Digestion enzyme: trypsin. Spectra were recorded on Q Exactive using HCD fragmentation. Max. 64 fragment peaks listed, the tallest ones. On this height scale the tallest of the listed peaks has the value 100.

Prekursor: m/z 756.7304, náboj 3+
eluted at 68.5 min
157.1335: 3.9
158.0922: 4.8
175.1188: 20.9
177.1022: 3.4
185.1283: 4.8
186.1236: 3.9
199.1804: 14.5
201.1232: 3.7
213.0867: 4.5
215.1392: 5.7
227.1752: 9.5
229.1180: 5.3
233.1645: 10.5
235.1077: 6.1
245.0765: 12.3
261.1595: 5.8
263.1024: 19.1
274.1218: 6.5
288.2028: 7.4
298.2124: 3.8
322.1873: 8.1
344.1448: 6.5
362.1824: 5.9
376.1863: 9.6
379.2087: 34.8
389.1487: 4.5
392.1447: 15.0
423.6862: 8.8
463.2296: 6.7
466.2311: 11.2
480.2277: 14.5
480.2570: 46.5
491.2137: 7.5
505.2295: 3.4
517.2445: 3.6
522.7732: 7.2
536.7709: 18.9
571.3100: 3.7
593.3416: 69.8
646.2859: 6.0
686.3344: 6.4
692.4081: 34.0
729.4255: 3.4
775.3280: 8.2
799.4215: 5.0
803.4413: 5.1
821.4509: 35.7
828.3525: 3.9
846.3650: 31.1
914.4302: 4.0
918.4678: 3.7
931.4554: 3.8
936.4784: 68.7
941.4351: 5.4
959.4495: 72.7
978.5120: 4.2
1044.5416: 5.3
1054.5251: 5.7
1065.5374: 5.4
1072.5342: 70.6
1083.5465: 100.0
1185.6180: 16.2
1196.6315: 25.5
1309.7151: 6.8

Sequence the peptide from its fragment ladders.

Precursor m/z 756.7304, charge 3+, neutral mass 2267.169 Da.

y ions, from the C-terminus, starting at water plus a proton (19.018):
y1 175.1188: +156.1010 = R
y2 322.1873: +147.0685 = F
y3 379.2087: +57.0214 = G
y4 480.2570: +101.0483 = T
y5 593.3416: +113.0846 = L/I
y6 692.4081: +99.0665 = V
y7 821.4509: +129.0428 = E
y8 936.4784: +115.0275 = D
y9 1083.5465: +147.0681 = F
y10 1196.6315: +113.0850 = L/I
y11 1309.7151: +113.0836 = L/I
Gap from the last y ion to MH+: 958.46 = an unresolved gap

The b ions, taken from the N-terminus, build up from a proton (1.007):
b2 274.1218: +273.1145 = a gap that fits C(+57.02) + L/I, or S + W (order open)
b3 389.1487: +115.0269 = D
b4 517.2445: +128.0958 = K
b5 646.2859: +129.0414 = E
b6 775.3280: +129.0421 = E
b7 846.3650: +71.0370 = A
b8 959.4495: +113.0845 = L/I
b9 1072.5342: +113.0847 = L/I
b10 1185.6180: +113.0838 = L/I

Partial sequence: [273.1145]DKEEALLLFDEVLTGFR. Leu and Ile weigh the same, so both are written L.

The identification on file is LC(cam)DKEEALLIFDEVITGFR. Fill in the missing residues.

LC(cam) accounts for the 273.1145 gap (calc. 273.115).
The whole peptide comes to 2267.151 Da, against 2267.169 measured.

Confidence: 90%
Assignments: 157.1335 -> AL-CO internal; 158.0922 -> y1-NH3; 175.1188 -> y1; 185.1283 -> AL internal; 199.1804 -> LL-CO internal; 201.1232 -> EV-CO internal; 215.1392 -> IT internal; 227.1752 -> LL internal; 229.1180 -> EV internal; 233.1645 -> IF-CO internal; 235.1077 -> FD-CO internal; 245.0765 -> DE internal; 261.1595 -> IF internal; 263.1024 -> FD internal; 274.1218 -> b2; 298.2124 -> ALL internal; 322.1873 -> y2; 344.1448 -> DEV internal; 362.1824 -> y3-NH3; 376.1863 -> IFD internal; 379.2087 -> y3; 389.1487 -> b3; 392.1447 -> FDE internal; 423.6862 -> b7²⁺; 463.2296 -> y4-NH3; 480.2277 -> b8²⁺; 480.2570 -> y4; 491.2137 -> FDEV internal; 505.2295 -> IFDE internal; 517.2445 -> b4; 536.7709 -> b9²⁺; 593.3416 -> y5; 646.2859 -> b5; 692.4081 -> y6; 775.3280 -> b6; 803.4413 -> y7-H2O; 821.4509 -> y7; 828.3525 -> b7-H2O; 846.3650 -> b7; 918.4678 -> y8-H2O; 931.4554 -> a8; 936.4784 -> y8; 941.4351 -> b8-H2O; 959.4495 -> b8; 1044.5416 -> a9; 1054.5251 -> b9-H2O; 1065.5374 -> y9-H2O; 1072.5342 -> b9; 1083.5465 -> y9; 1185.6180 -> b10; 1196.6315 -> y10; 1309.7151 -> y11